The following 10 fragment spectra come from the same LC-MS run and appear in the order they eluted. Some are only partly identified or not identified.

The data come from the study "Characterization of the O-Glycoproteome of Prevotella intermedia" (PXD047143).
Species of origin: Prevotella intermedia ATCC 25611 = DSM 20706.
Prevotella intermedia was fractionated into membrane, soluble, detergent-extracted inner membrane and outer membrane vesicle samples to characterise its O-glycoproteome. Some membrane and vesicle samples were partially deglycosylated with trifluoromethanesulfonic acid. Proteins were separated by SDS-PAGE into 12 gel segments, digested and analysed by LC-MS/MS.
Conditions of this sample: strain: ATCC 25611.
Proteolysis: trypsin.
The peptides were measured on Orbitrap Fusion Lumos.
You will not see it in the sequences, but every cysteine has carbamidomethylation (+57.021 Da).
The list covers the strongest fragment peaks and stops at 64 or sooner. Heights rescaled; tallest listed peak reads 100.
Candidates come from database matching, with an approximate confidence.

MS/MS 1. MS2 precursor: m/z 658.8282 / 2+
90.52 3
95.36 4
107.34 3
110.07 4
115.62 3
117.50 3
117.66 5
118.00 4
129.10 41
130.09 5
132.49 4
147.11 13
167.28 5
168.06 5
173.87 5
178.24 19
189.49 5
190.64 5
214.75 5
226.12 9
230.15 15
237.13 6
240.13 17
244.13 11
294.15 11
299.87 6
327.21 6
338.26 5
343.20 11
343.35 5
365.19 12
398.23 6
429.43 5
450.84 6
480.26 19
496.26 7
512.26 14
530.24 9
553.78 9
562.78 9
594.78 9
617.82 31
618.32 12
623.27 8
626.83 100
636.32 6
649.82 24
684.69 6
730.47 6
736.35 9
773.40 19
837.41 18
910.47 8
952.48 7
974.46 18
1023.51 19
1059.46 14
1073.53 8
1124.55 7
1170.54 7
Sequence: KDVHTLEEAM[+15.9949]K
How sure: 99%
Alternative assignments: none close
Modified residues: oxidation on M10
Bonds covered: 9 of 10
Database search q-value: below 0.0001
Annotated peaks:
90.52 3 ?
95.36 4 ?
107.34 3 ?
110.07 4 Imm-H
115.62 3 ?
117.50 3 ?
117.66 5 ?
118.00 4 ?
129.10 41 y1-H2O
130.09 5 y1-NH3
132.49 4 ?
147.11 13 y1
167.28 5 ?
168.06 5 ?
173.87 5 ?
178.24 19 ?
189.49 5 ?
190.64 5 ?
214.75 5 ?
226.12 9 b2-H2O
230.15 15 y2-CH4SO
237.13 6 ?
240.13 17 ?
244.13 11 b2
294.15 11 y2
299.87 6 ?
327.21 6 ?
338.26 5 ?
343.20 11 b3
343.35 5 ?
365.19 12 y3
398.23 6 ?
429.43 5 ?
450.84 6 ?
480.26 19 b4
496.26 7 ?
512.26 14 b9^2
530.24 9 ?
553.78 9 ?
562.78 9 y10-CH4SO^2
594.78 9 y10^2
617.82 31 ?
618.32 12 ?
623.27 8 y5
626.83 100 prec-CH4SO^2
636.32 6 ?
649.82 24 prec-H2O^2
684.69 6 ?
730.47 6 ?
736.35 9 y6
773.40 19 y7-CH4SO
837.41 18 y7
910.47 8 y8-CH4SO
952.48 7 b8
974.46 18 y8
1023.51 19 b9
1059.46 14 ?
1073.53 8 y9
1124.55 7 y10-CH4SO
1170.54 7 b10

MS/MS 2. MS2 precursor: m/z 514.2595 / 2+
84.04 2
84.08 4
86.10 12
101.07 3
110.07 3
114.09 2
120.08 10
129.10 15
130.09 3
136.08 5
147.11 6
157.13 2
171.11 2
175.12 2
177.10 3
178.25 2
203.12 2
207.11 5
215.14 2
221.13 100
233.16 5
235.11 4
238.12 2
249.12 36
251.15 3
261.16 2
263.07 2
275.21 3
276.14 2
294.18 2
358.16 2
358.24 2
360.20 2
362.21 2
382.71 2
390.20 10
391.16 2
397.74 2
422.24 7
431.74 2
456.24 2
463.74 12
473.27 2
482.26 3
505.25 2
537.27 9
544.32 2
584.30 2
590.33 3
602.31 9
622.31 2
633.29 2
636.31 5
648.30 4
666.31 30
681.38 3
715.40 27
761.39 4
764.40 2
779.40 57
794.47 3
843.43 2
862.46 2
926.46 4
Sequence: TFIEDM[+15.9949]KK
How sure: 99%
Alternative assignments: none close
Modified residues: oxidation on M6
Bonds covered: 7 of 7
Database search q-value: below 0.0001
Annotated peaks:
84.04 2 Imm-E-H2O
84.08 4 Imm-K-NH3
86.10 12 Imm-L/I
101.07 3 ?
110.07 3 ?
114.09 2 ?
120.08 10 Imm-F
129.10 15 y1-H2O
130.09 3 y1-NH3
136.08 5 ?
147.11 6 y1
157.13 2 ?
171.11 2 ?
175.12 2 ?
177.10 3 ?
178.25 2 ?
203.12 2 ?
207.11 5 ?
215.14 2 ?
221.13 100 a2
233.16 5 int FI-CO
235.11 4 ?
238.12 2 ?
249.12 36 b2
251.15 3 ?
261.16 2 int FI
263.07 2 int DM[+15.9949]
275.21 3 y2
276.14 2 int M[+15.9949]K
294.18 2 ?
358.16 2 int IED
358.24 2 y3-CH4SO
360.20 2 ?
362.21 2 b3
382.71 2 ?
390.20 10 y6^2
391.16 2 int DM[+15.9949]K
397.74 2 ?
422.24 7 y3
431.74 2 y7-CH4SO^2
456.24 2 ?
463.74 12 y7^2
473.27 2 y4-CH4SO
482.26 3 prec-CH4SO^2
505.25 2 prec-H2O^2
537.27 9 y4
544.32 2 ?
584.30 2 ?
590.33 3 ?
602.31 9 y5-CH4SO
622.31 2 ?
633.29 2 ?
636.31 5 ?
648.30 4 y5-H2O
666.31 30 y5
681.38 3 ?
715.40 27 y6-CH4SO
761.39 4 y6-H2O
764.40 2 ?
779.40 57 y6
794.47 3 ?
843.43 2 ?
862.46 2 y7-CH4SO
926.46 4 y7
Likely also present: AYLHHLFK, charge 2, m/z 514.79; its peaks: 235.11 [b2]; 294.18 [y2]; 544.32 [y4]; 622.31 [b5]; 681.38 [y5]; 794.47 [y6]

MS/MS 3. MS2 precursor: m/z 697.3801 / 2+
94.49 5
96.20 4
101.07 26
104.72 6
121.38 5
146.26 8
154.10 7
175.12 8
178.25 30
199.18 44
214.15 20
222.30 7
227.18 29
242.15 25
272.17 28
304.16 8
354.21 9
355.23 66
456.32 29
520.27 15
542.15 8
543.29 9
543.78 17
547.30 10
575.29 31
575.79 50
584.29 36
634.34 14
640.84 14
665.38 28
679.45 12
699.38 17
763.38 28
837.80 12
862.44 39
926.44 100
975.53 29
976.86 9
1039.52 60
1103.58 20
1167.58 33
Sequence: LLQLYESM[+15.9949]KPR
How sure: 99%
Alternative assignments: none close
Modified residues: oxidation on M8
Bonds covered: 9 of 10
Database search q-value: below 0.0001
Annotated peaks:
94.49 5 ?
96.20 4 ?
101.07 26 Imm-Q
104.72 6 ?
121.38 5 ?
146.26 8 ?
154.10 7 ?
175.12 8 y1
178.25 30 ?
199.18 44 a2
214.15 20 int LQ-CO
222.30 7 ?
227.18 29 b2
242.15 25 int LQ
272.17 28 y2
304.16 8 ?
354.21 9 ?
355.23 66 b3
456.32 29 ?
520.27 15 y8^2
542.15 8 ?
543.29 9 ?
543.78 17 ?
547.30 10 y4
575.29 31 y9-H2O^2
575.79 50 y9-NH3^2
584.29 36 y9^2
634.34 14 y5
640.84 14 y10^2
665.38 28 prec-CH4SO^2
679.45 12 ?
699.38 17 y6-CH4SO
763.38 28 y6
837.80 12 ?
862.44 39 y7-CH4SO
926.44 100 y7
975.53 29 y8-CH4SO
976.86 9 ?
1039.52 60 y8
1103.58 20 y9-CH4SO
1167.58 33 y9

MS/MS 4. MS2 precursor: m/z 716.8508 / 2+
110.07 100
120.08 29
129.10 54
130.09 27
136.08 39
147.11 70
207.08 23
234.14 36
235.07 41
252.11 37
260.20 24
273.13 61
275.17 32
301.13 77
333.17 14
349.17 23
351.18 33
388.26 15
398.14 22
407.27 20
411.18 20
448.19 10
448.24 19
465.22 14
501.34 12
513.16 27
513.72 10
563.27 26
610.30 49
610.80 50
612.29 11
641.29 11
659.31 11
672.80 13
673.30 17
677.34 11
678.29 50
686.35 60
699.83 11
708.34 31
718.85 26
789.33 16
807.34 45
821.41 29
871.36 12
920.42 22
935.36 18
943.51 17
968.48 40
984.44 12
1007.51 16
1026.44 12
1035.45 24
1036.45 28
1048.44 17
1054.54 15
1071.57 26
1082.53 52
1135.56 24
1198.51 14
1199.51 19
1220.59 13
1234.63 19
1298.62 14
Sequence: VNHNFGQNDFLK
How sure: 99%
Alternative assignments: none close
Modified residues: none
Bonds covered: 7 of 11
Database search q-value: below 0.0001
Annotated peaks:
110.07 100 Imm-H
120.08 29 Imm-F
129.10 54 y1-H2O
130.09 27 y1-NH3
136.08 39 ?
147.11 70 y1
207.08 23 ?
234.14 36 ?
235.07 41 ?
252.11 37 ?
260.20 24 y2
273.13 61 ?
275.17 32 ?
301.13 77 ?
333.17 14 b3-H2O
349.17 23 ?
351.18 33 b3
388.26 15 ?
398.14 22 ?
407.27 20 y3
411.18 20 ?
448.19 10 b4-NH3
448.24 19 ?
465.22 14 b4
501.34 12 ?
513.16 27 ?
513.72 10 b9^2
563.27 26 ?
610.30 49 y10^2
610.80 50 y10^2 13C
612.29 11 b5
641.29 11 ?
659.31 11 ?
672.80 13 ?
673.30 17 ?
677.34 11 ?
678.29 50 ?
686.35 60 ?
699.83 11 ?
708.34 31 prec-NH3^2
718.85 26 ?
789.33 16 ?
807.34 45 ?
821.41 29 y7
871.36 12 ?
920.42 22 ?
935.36 18 ?
943.51 17 ?
968.48 40 y8
984.44 12 ?
1007.51 16 ?
1026.44 12 b9
1035.45 24 ?
1036.45 28 ?
1048.44 17 ?
1054.54 15 ?
1071.57 26 ?
1082.53 52 y9
1135.56 24 ?
1198.51 14 ?
1199.51 19 ?
1220.59 13 ?
1234.63 19 ?
1298.62 14 ?

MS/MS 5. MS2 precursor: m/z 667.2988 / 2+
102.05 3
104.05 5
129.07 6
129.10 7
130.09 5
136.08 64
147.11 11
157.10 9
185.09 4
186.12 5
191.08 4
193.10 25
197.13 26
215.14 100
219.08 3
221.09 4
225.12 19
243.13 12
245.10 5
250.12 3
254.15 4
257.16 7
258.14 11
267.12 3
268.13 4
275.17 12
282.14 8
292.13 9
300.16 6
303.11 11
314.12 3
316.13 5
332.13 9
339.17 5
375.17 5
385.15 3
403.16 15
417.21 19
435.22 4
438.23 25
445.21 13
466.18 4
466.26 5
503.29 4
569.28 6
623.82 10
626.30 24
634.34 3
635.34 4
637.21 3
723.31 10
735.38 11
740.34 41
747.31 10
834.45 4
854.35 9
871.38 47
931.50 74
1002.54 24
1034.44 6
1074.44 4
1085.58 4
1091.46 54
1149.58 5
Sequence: EIGYMNGMYQK
How sure: 99%
Alternative assignments: none close
Modified residues: none
Bonds covered: 9 of 10
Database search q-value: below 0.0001
Annotated peaks:
102.05 3 a1
104.05 5 Imm-M
129.07 6 ?
129.10 7 y1-H2O
130.09 5 y1-NH3
136.08 64 Imm-Y
147.11 11 y1
157.10 9 ?
185.09 4 ?
186.12 5 ?
191.08 4 ?
193.10 25 int GY-CO
197.13 26 ?
215.14 100 a2
219.08 3 ?
221.09 4 int GY
225.12 19 b2-H2O
243.13 12 b2
245.10 5 ?
250.12 3 ?
254.15 4 ?
257.16 7 y2-H2O
258.14 11 y2-NH3
267.12 3 ?
268.13 4 ?
275.17 12 y2
282.14 8 b3-H2O
292.13 9 int YQ
300.16 6 b3
303.11 11 int MNG
314.12 3 ?
316.13 5 ?
332.13 9 ?
339.17 5 ?
375.17 5 ?
385.15 3 ?
403.16 15 ?
417.21 19 ?
435.22 4 ?
438.23 25 y3
445.21 13 b4-H2O
466.18 4 int GYMN
466.26 5 ?
503.29 4 ?
569.28 6 y4
623.82 10 ?
626.30 24 y5
634.34 3 ?
635.34 4 ?
637.21 3 ?
723.31 10 y6-NH3
735.38 11 ?
740.34 41 y6
747.31 10 b7-H2O
834.45 4 ?
854.35 9 y7-NH3
871.38 47 y7
931.50 74 ?
1002.54 24 ?
1034.44 6 y8
1074.44 4 y9-NH3
1085.58 4 ?
1091.46 54 y9
1149.58 5 ?
Likely also present: SPM[+15.9949]APVTMGLASR, charge 2, m/z 667.33; its peaks: 185.09 [b2]; 332.13 [b3]; 403.16 [b4]; 503.29 [y5]; 634.34 [y6]; 735.38 [y7]; 834.45 [y8]; 931.50 [y9]; 1002.54 [y10]; 1149.58 [y11]

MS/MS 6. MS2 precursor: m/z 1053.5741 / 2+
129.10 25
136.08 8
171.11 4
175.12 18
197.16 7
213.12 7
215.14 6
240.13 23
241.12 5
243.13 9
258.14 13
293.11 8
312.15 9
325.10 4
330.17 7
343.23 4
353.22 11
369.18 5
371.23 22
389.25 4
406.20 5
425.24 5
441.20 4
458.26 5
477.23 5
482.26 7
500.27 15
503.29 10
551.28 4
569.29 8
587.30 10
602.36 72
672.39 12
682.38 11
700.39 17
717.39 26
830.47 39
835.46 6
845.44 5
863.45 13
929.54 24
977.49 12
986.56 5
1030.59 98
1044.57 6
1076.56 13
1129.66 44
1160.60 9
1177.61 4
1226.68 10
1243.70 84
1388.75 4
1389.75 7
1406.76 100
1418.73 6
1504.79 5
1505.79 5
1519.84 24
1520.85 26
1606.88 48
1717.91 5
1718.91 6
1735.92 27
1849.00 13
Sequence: KEIESLYNVTVLDVNTIR
How sure: 99%
Alternative assignments: none close
Modified residues: none
Bonds covered: 15 of 17
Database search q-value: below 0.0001
Annotated peaks:
129.10 25 ?
136.08 8 Imm-Y
171.11 4 ?
175.12 18 y1
197.16 7 ?
213.12 7 ?
215.14 6 int TI
240.13 23 b2-H2O
241.12 5 b2-NH3
243.13 9 int EI
258.14 13 b2
293.11 8 ?
312.15 9 int IES-H2O
325.10 4 ?
330.17 7 int IES
343.23 4 a3
353.22 11 b3-H2O
369.18 5 ?
371.23 22 b3
389.25 4 y3
406.20 5 ?
425.24 5 ?
441.20 4 ?
458.26 5 ?
477.23 5 ?
482.26 7 b4-H2O
500.27 15 b4
503.29 10 y4
551.28 4 ?
569.29 8 b5-H2O
587.30 10 b5
602.36 72 y5
672.39 12 a6
682.38 11 b6-H2O
700.39 17 b6
717.39 26 y6
830.47 39 y7
835.46 6 a7
845.44 5 b7-H2O
863.45 13 b7
929.54 24 y8
977.49 12 b8
986.56 5 ?
1030.59 98 y9
1044.57 6 prec-H2O^2
1076.56 13 b9
1129.66 44 y10
1160.60 9 ?
1177.61 4 b10
1226.68 10 y11-NH3
1243.70 84 y11
1388.75 4 y12-H2O
1389.75 7 b12
1406.76 100 y12
1418.73 6 ?
1504.79 5 b13
1505.79 5 b13 13C
1519.84 24 y13
1520.85 26 y13 13C
1606.88 48 y14
1717.91 5 b15
1718.91 6 y15-NH3
1735.92 27 y15
1849.00 13 y16

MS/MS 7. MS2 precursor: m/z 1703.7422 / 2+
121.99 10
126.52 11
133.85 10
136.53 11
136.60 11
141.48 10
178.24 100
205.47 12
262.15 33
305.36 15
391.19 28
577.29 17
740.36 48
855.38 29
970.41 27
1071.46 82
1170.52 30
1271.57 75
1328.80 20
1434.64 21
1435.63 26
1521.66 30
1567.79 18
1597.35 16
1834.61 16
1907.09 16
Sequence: LTYGSAYTDDNDIDNNLSYTVTDDYSVESR
How sure: 90%
Alternative assignments: none close
Modified residues: none
Bonds covered: 11 of 29
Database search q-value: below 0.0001
Annotated peaks:
121.99 10 ?
126.52 11 ?
133.85 10 ?
136.53 11 ?
136.60 11 ?
141.48 10 ?
178.24 100 ?
205.47 12 ?
262.15 33 y2
305.36 15 ?
391.19 28 y3
577.29 17 y5
740.36 48 y6
855.38 29 y7
970.41 27 y8
1071.46 82 y9
1170.52 30 y10
1271.57 75 y11
1328.80 20 ?
1434.64 21 y12
1435.63 26 y12 13C
1521.66 30 y13
1567.79 18 ?
1597.35 16 ?
1834.61 16 ?
1907.09 16 ?

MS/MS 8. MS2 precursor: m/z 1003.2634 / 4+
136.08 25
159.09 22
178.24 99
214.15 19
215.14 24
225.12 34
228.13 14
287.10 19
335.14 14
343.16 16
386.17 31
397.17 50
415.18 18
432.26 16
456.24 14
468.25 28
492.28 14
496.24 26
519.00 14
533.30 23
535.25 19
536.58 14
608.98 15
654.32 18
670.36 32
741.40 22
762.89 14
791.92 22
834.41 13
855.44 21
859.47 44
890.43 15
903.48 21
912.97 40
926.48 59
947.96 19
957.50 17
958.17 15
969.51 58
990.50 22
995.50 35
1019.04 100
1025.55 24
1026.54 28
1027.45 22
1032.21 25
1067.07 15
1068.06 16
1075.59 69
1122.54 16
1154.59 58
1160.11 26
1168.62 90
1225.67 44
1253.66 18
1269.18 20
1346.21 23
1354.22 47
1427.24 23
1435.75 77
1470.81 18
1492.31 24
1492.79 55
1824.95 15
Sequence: ELGDVGNDVQIYGNSLWIVINQSNKVEVANAHTAVSR
How sure: 99%
Alternative assignments: none close
Modified residues: none
Bonds covered: 18 of 36
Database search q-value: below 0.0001
Annotated peaks:
136.08 25 Imm-Y
159.09 22 Imm-W
178.24 99 ?
214.15 19 ?
215.14 24 a2
225.12 34 b2-H2O
228.13 14 int VQ
287.10 19 int GND
335.14 14 int YGN
343.16 16 int DVQ
386.17 31 int DVGN
397.17 50 b4-H2O
415.18 18 b4
432.26 16 y4
456.24 14 int DVQI
468.25 28 ?
492.28 14 ?
496.24 26 b5-H2O
519.00 14 ?
533.30 23 y5
535.25 19 ?
536.58 14 ?
608.98 15 y17^3
654.32 18 ?
670.36 32 y6
741.40 22 y7
762.89 14 ?
791.92 22 y15^2
834.41 13 ?
855.44 21 y8
859.47 44 ?
890.43 15 ?
903.48 21 ?
912.97 40 y17^2
926.48 59 y9
947.96 19 ?
957.50 17 y26^3
958.17 15 ?
969.51 58 y18^2
990.50 22 ?
995.50 35 ?
1019.04 100 y19^2
1025.55 24 y10
1026.54 28 ?
1027.45 22 ?
1032.21 25 ?
1067.07 15 y20-NH3^2
1068.06 16 ?
1075.59 69 y20^2
1122.54 16 b11-H2O
1154.59 58 y11
1160.11 26 y21-NH3^2
1168.62 90 y21^2
1225.67 44 ?
1253.66 18 y12
1269.18 20 ?
1346.21 23 ?
1354.22 47 y25^2
1427.24 23 y26-NH3^2
1435.75 77 y26^2
1470.81 18 ?
1492.31 24 ?
1492.79 55 ?
1824.95 15 y17

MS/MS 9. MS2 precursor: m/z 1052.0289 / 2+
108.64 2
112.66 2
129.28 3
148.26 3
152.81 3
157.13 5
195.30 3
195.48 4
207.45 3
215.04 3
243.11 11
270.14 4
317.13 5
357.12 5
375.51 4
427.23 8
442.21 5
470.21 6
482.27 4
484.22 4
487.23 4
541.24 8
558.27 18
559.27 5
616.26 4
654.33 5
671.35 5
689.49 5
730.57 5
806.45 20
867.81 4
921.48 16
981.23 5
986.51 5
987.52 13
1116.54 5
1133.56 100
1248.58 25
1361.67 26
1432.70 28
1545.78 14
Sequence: AIQNMLALDPDDSVNAFLR
How sure: 90%
Alternative assignments: none close
Modified residues: none
Bonds covered: 8 of 18
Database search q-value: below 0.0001
Annotated peaks:
108.64 2 ?
112.66 2 ?
129.28 3 ?
148.26 3 ?
152.81 3 ?
157.13 5 a2
195.30 3 ?
195.48 4 ?
207.45 3 ?
215.04 3 ?
243.11 11 int QN
270.14 4 ?
317.13 5 ?
357.12 5 ?
375.51 4 ?
427.23 8 b4
442.21 5 ?
470.21 6 ?
482.27 4 ?
484.22 4 ?
487.23 4 int IQNM
541.24 8 b5-NH3
558.27 18 b5
559.27 5 ?
616.26 4 ?
654.33 5 b6-NH3
671.35 5 b6
689.49 5 ?
730.57 5 ?
806.45 20 y7
867.81 4 ?
921.48 16 y8
981.23 5 ?
986.51 5 ?
987.52 13 ?
1116.54 5 y10-NH3
1133.56 100 y10
1248.58 25 y11
1361.67 26 y12
1432.70 28 y13
1545.78 14 y14

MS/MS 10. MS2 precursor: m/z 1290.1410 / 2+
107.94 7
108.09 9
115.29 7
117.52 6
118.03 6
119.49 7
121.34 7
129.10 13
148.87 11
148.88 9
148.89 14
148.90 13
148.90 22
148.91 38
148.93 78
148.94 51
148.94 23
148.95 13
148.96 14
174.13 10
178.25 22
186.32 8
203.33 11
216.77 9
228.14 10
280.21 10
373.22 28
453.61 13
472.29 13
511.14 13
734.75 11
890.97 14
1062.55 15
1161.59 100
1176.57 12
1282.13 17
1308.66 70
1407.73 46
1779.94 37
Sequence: NLGGDIDDPFKVFPEVAELYANR
How sure: 60%
Alternative assignments: none close
Annotated peaks:
107.94 7 ?
108.09 9 ?
115.29 7 ?
117.52 6 ?
118.03 6 ?
119.49 7 ?
121.34 7 ?
129.10 13 ?
148.87 11 ?
148.88 9 ?
148.89 14 ?
148.90 13 ?
148.90 22 ?
148.91 38 ?
148.93 78 ?
148.94 51 ?
148.94 23 ?
148.95 13 ?
148.96 14 ?
174.13 10 ?
178.25 22 ?
186.32 8 ?
203.33 11 ?
216.77 9 ?
228.14 10 b2
280.21 10 ?
373.22 28 int PFK
453.61 13 ?
472.29 13 int PFKV
511.14 13 ?
734.75 11 ?
890.97 14 ?
1062.55 15 ?
1161.59 100 y10
1176.57 12 ?
1282.13 17 ?
1308.66 70 y11
1407.73 46 y12
1779.94 37 y15